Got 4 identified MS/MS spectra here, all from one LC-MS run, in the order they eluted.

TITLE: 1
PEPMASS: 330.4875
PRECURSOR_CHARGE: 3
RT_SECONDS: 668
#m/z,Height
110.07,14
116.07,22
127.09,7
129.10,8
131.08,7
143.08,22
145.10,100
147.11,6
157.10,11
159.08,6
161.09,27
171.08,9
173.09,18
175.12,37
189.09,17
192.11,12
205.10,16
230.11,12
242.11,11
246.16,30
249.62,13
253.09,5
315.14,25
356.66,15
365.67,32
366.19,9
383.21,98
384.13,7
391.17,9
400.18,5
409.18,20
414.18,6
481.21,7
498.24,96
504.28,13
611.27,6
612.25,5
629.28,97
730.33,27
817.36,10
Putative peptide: TASTMDHAR - 99%
Protein's organism: Homo sapiens
Annotated peaks:
* 175.12 = y1
* 246.16 = y2
* 383.21 = y3
* 192.11 = y3++
* 498.24 = y4
* 249.62 = y4++
* 629.28 = y5
* 315.14 = y5++
* 730.33 = y6
* 365.67 = y6++
* 817.36 = y7
* 409.18 = y7++
* 173.09 = b2
* 366.19 = y3-NH3
* 481.21 = y4-NH3
* 611.27 = y5-H2O
* 612.25 = y5-NH3
* 356.66 = y6-H2O++
* 400.18 = y7-H2O++
* 242.11 = b3-H2O
* 145.10 = a2
* 131.08 = int AS-CO
* 159.08 = int AS
* 161.09 = int ST-CO
* 171.08 = int ST-H2O
* 189.09 = int ST
* 253.09 = int DH
* 384.13 = int MDH
* 110.07 = immonium H

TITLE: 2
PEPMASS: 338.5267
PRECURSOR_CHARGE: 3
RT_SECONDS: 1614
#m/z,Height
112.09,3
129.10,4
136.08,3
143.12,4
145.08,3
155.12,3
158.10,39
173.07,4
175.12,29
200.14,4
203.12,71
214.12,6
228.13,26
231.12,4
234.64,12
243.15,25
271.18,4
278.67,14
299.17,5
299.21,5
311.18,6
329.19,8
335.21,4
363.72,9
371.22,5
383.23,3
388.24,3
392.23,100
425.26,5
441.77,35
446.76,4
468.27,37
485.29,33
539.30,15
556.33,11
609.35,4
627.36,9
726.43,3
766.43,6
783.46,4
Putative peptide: MVGGLAPGRR - 99%
Protein's organism: Homo sapiens
Annotated peaks:
* 175.12 = y1
* 388.24 = y3
* 485.29 = y4
* 243.15 = y4++
* 556.33 = y5
* 278.67 = y5++
* 335.21 = y6++
* 363.72 = y7++
* 783.46 = y8
* 392.23 = y8++
* 441.77 = y9++
* 231.12 = b2
* 371.22 = y3-NH3
* 468.27 = y4-NH3
* 234.64 = y4-NH3++
* 539.30 = y5-NH3
* 766.43 = y8-NH3
* 203.12 = a2
* 214.12 = int VGG
* 228.13 = int GGL
* 299.17 = int GGLA
* 311.18 = int PGR
* 112.09 = immonium R-NH3

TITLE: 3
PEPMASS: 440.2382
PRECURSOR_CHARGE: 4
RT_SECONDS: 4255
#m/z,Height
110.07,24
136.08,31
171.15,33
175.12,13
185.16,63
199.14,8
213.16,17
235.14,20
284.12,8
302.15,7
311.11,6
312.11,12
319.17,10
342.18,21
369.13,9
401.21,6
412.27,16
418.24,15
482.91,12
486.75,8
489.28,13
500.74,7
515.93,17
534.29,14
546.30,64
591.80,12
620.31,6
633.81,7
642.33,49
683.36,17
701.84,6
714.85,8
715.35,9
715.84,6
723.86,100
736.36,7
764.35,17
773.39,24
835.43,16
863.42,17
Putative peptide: IVVYTDREVHGAVGSR - 99%
Protein's organism: Homo sapiens
Annotated peaks:
* 175.12 = y1
* 319.17 = y3
* 418.24 = y4
* 489.28 = y5
* 546.30 = y6
* 683.36 = y7
* 342.18 = y7++
* 534.29 = y10++
* 591.80 = y11++
* 642.33 = y12++
* 723.86 = y13++
* 482.91 = y13+++
* 773.39 = y14++
* 515.93 = y14+++
* 213.16 = b2
* 302.15 = y3-NH3
* 401.21 = y4-NH3
* 633.81 = y12-NH3++
* 714.85 = y13-H2O++
* 185.16 = a2
* 171.15 = int VV-CO
* 199.14 = int VV
* 110.07 = immonium H
* 136.08 = immonium Y
* 715.35 = y13-H2O++ iso1

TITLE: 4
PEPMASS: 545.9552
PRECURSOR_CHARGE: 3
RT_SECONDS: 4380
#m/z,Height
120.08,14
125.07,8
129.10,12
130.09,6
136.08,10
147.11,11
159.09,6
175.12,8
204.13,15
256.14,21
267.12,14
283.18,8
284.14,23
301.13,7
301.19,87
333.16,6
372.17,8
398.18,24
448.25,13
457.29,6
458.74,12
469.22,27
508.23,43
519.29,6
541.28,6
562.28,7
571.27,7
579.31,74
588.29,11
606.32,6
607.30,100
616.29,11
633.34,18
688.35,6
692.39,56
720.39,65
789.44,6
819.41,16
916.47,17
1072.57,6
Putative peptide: RMYGVLPWNAFPGK - 99%
Protein's organism: Homo sapiens
Annotated peaks:
* 147.11 = y1
* 204.13 = y2
* 301.19 = y3
* 448.25 = y4
* 519.29 = y5
* 633.34 = y6
* 819.41 = y7
* 916.47 = y8
* 458.74 = y8++
* 508.23 = b4
* 607.30 = b5
* 720.39 = b6
* 129.10 = y1-H2O
* 130.09 = y1-NH3
* 283.18 = y3-H2O
* 579.31 = a5
* 692.39 = a6
* 256.14 = int PW-CO
* 284.14 = int PW
* 301.13 = int WN
* 333.16 = int NAF
* 372.17 = int WNA
* 398.18 = int PWN
* 469.22 = int PWNA
* 616.29 = int PWNAF
* 120.08 = immonium F
* 136.08 = immonium Y
* 159.09 = immonium W

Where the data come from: Sample source (organism): Homo sapiens. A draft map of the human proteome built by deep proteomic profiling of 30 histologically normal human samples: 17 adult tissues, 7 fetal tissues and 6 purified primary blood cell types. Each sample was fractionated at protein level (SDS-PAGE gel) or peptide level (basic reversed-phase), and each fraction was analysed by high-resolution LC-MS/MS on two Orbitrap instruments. Conditions of this sample: clinical group: histologically normal; time: adult; material: spinal cord; extract: basic reversed-phase peptide fractionation; method: basic reversed-phase fractionation, LTQ Orbitrap Elite; fraction: 11. Fragmentation = HCD.